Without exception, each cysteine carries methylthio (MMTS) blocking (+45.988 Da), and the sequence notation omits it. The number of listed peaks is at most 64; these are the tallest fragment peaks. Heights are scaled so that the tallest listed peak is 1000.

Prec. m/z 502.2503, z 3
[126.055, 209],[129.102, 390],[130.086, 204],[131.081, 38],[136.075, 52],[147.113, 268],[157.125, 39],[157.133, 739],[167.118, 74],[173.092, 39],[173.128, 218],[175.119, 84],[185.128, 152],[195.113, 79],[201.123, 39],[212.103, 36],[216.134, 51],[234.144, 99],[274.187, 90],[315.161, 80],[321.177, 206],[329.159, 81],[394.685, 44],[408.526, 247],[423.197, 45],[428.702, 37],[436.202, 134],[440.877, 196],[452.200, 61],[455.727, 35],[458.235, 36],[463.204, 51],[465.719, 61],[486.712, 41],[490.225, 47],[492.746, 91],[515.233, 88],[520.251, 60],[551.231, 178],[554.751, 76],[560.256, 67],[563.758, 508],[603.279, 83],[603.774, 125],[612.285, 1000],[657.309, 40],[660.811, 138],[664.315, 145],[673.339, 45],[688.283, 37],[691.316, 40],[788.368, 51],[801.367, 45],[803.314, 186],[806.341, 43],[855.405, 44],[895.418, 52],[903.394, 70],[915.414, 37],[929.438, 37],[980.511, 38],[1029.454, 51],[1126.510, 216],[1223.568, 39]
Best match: ALPPPNNHIDDSSK
Confidence: firm
Close rivals: none found
Modifications: none | Elemental formula: C64H101N19O23 | Theoretical neutral mass: 1503.7318 Da | Precursor error: -1.8 ppm | Intensity explained: 75% | Cleavages seen: 12 of 13 | Protein match: Uncharacterized protein (AXG93_593s1040, A0A176WP54) | Protein positions: 218-231 | Neutral mass: 1503.729 Da
Ions assigned: y11++ 612.285, a2+ 157.133, y10++ 563.758, y1-H2O+ 129.102, y1+ 147.113, y11+++ 408.526, y10+ 1126.510, y3+ 321.177, y1-NH3+ 130.086, y12+++ 440.877, y5+ 551.231, b2+ 185.128, y6+ 664.315, y12++ 660.811, y4+ 436.202, y11-NH3++ 603.774, y2+ 234.144, y9++ 515.233, y11-H2O++ 603.279, int PP 195.113, y10-H2O++ 554.751, b2-H2O+ 167.118, int PPNNH 560.256, int PPPNN 520.251, y2-H2O+ 216.134, int PNNH 463.204, y9+ 1029.454, int PPNN 423.197, y7+ 801.367, int PPNNHI 673.339, int PPPNNH 657.309, int PNNHID 691.316, y11+ 1223.568, y8+ 915.414, int PN 212.103

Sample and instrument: Biological source: Marchantia polymorpha. Protease for the digest: trypsin. Instrument = Orbitrap Exploris 480; fragmentation = HCD.